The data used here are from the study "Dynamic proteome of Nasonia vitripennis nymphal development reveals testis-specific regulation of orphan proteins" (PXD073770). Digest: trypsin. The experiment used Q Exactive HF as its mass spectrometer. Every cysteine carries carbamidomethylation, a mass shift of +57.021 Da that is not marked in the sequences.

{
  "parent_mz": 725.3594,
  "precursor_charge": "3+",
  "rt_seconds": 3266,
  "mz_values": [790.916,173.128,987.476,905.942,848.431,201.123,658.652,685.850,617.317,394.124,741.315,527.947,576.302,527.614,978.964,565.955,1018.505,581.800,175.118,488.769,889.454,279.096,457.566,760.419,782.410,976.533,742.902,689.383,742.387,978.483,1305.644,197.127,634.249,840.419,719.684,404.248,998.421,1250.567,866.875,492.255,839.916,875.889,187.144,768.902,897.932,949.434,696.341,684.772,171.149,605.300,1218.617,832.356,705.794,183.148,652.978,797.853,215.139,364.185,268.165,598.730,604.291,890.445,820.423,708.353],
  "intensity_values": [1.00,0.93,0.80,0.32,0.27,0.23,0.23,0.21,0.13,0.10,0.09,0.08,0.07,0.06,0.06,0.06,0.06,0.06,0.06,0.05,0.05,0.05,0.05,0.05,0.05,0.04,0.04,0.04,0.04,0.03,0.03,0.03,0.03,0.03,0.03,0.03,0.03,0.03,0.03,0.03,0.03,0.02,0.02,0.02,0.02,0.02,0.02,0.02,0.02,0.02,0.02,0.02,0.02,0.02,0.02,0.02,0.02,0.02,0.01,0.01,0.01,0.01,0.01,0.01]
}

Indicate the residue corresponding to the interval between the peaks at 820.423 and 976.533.
Spacing 156.110 -> arginine (R), residue mass 156.101.

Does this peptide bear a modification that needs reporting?
No, none to report.

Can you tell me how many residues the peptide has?
The peptide has 19 residues.

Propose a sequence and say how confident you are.
SIYDDPIHAADRINTPGYR
Estimated confidence: 0.99
Other contenders: none in contention

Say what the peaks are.
a_2 173.128, y_1 175.118, b_2 201.123, internal YD 279.096, b_3 364.185, internal YDD 394.124, y_8++ 488.769, y_4 492.255, y_10++ 581.800, internal PIHAAD 605.300, y_11++ 617.317, y_17+++ 658.652, y_12++ 685.850, parent-NH3+++ 719.684, y_13++ 742.387, y_14-NH3++ 782.410, y_14++ 790.916, y_7 820.423, y_15-NH3++ 839.916, y_15-NH3++ iso1 840.419, y_15++ 848.431, b_16++ 890.445, y_16++ 905.942, y_8 976.533, y_17-NH3++ 978.964, y_17++ 987.476